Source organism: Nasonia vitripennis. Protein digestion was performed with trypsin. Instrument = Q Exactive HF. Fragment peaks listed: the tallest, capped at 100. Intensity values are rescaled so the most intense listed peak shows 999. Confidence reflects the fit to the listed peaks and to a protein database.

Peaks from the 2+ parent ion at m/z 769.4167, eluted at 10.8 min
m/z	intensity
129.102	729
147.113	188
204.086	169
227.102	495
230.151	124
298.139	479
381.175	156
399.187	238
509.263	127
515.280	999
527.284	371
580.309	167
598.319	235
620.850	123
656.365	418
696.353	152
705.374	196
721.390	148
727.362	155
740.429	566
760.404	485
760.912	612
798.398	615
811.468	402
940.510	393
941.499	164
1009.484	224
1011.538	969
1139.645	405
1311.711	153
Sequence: PEATKAEAPKPAAEK
Est. probability: 0.99
Alternatives: none
PTMs: none
Formula: C67H112N18O23
Calculated mass: 1536.8148 Da
Explained intensity: 90%
Cleavages seen: 9 of 14
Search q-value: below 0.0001
Source protein: 26S proteasome non-ATPase regulatory subunit 2 (100121377, A0A7M7GEY0)
Taxon: Nasonia vitripennis
Stretches of unproven order: P1-E2, P9-K10, P11-E14
Matched peaks: 147.113 (y1); 515.280 (y5); 740.429 (y7); 811.468 (y8); 940.510 (y9); 1011.538 (y10); 1139.645 (y11); 620.850 (y12 2+); 1311.711 (y13); 656.365 (y13 2+); 227.102 (b2); 298.139 (b3); 399.187 (b4); 527.284 (b5); 598.319 (b6); 727.362 (b7); 798.398 (b8); 696.353 (b14 2+); 129.102 (y1-H2O); 381.175 (b4-H2O); 580.309 (b6-H2O); 760.404 (precursor-H2O 2+); 230.151 (internal-TK); 760.912 (precursor-H2O 2+ iso1)